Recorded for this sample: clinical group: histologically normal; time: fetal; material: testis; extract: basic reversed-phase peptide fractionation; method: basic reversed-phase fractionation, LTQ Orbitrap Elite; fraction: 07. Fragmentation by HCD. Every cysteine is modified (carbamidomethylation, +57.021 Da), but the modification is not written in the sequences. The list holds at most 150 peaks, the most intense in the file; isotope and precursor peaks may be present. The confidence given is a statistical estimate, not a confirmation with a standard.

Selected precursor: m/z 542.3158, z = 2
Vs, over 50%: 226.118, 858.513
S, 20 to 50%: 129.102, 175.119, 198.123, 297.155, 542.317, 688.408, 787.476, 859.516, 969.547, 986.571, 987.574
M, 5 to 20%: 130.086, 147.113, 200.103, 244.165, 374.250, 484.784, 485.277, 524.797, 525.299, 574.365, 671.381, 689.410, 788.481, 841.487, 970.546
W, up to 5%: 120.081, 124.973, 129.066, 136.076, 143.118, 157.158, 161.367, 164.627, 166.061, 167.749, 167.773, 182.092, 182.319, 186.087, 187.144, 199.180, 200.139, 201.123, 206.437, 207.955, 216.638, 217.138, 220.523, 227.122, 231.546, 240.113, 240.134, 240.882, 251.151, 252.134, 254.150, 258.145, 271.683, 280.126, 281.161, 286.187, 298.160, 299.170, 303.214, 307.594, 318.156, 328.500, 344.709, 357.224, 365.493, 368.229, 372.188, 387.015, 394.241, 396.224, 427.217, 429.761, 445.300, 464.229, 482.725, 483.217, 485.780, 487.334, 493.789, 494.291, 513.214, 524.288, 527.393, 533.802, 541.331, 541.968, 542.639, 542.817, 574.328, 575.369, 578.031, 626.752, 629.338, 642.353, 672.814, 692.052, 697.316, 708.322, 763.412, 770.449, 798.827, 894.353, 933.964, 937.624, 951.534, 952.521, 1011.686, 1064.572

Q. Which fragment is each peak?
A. 175.119 (y1 +R), 303.214 (y2 +K), 374.250 (y3 +A), 487.334 (y4 +I), 574.365 (y5 +S), 688.408 (y6 +N), 344.709 (y6++), 787.476 (y7 +V), 394.241 (y7++), 858.513 (y8 +A), 429.761 (y8++), 986.571 (y9 +Q), 493.789 (y9++), 226.118 (b2 +PQ), 297.155 (b3 +A), 396.224 (b4 +V), 286.187 (y2-NH3), 357.224 (y3-NH3), 671.381 (y6-NH3), 770.449 (y7-NH3), 841.487 (y8-NH3), 969.547 (y9-NH3), 484.784 (y9-H2O++), 485.277 (y9-NH3++), 280.126 (b3-NH3), 763.412 (b8-H2O), 198.123 (a2), 368.229 (a4), 533.802 (precursor-NH3++), 542.317 (precursor++), 200.103 (internal-QA), 200.139 (internal-AK), 201.123 (internal-SI), 299.170 (internal-QAV), 372.188 (internal-AVNS), 227.122 (b2 13C), 298.160 (b3 13C), 485.780 (y9-NH3++ 13C), 494.291 (y9++ 13C), 542.817 (precursor++ 13C), 575.369 (y5 13C), 689.410 (y6 13C), 788.481 (y7 13C), 859.516 (y8 13C), 970.546 (y9-NH3 13C), 987.574 (y9 13C)

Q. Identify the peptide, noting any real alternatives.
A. PQAVNSIAKR 99%

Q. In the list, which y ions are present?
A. y1, y2, y3, y4, y5, y6, y7, y8 and y9.